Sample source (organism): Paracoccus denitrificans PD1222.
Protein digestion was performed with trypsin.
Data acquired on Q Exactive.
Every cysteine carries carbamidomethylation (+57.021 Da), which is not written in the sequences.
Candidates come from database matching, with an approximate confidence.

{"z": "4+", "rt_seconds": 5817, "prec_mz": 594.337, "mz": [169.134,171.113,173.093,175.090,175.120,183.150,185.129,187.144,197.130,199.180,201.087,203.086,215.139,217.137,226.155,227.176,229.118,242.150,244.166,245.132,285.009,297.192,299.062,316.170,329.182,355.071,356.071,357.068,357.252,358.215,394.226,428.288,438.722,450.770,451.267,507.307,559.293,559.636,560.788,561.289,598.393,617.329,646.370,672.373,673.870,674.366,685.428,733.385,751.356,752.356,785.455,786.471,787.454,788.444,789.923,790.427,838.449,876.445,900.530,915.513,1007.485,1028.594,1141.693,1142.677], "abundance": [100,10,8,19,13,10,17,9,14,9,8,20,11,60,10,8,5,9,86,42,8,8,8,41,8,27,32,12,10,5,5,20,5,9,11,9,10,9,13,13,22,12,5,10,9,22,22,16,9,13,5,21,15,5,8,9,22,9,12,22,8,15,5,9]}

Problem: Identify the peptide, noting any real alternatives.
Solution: LMAMPVKPDHILIETSGLALPK
Certainty: high, 99%

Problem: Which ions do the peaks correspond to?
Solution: y2 244.17 | y3 357.25 | y4 428.29 | y6 598.39 | y7 685.43 | y8 786.47 | y9 915.51 | y10 1028.59 | y11 1141.69 | b2 245.13 | b3 316.17 | b10^2 560.79 | b11^2 617.33 | b12^2 673.87 | y2-18 226.16 | a2 217.14 | int GLA 242.15 | int SGLA 329.18 | int PVKPDH 674.37 | b10^2 iso1 561.29